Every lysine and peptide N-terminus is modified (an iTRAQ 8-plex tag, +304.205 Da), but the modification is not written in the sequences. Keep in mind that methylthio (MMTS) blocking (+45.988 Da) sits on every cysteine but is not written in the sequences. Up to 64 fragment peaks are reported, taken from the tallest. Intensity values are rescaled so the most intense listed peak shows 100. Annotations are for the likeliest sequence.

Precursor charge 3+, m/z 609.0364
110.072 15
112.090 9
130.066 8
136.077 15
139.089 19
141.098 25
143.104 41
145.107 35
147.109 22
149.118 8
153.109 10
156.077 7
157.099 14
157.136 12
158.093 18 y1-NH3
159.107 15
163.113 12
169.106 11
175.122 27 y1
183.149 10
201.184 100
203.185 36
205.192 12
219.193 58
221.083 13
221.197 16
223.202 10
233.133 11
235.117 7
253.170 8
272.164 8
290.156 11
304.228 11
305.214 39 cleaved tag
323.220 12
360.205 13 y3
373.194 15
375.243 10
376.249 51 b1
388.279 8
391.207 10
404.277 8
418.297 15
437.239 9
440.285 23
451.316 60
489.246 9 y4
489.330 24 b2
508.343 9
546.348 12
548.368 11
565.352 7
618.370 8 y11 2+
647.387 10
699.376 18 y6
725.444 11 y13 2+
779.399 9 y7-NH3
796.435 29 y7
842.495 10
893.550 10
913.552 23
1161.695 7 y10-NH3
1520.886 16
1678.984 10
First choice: AITGILRPPLEQGR
Probability: 99%
Could also be: -
Mods: only the fixed ones
Formula: C74[13C]7H141N24[15N]O22
Precursor error: -0.8 ppm
Matched intensity: 23%
Backbone bonds with an ion: 8 of 13
Taxon: Homo sapiens
Precursor neutral mass: 1824.087 Da
Residues the ladder does not order: G4-R7, P9-L10, Q12-G13

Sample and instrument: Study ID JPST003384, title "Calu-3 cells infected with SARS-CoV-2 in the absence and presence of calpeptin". The sample was obtained from Homo sapiens. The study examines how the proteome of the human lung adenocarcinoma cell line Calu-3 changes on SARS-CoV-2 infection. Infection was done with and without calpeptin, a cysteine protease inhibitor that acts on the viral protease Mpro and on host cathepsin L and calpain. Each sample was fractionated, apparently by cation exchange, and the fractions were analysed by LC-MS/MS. Digestion of the proteins employed trypsin. What were the spectra measured on? TripleTOF 5600.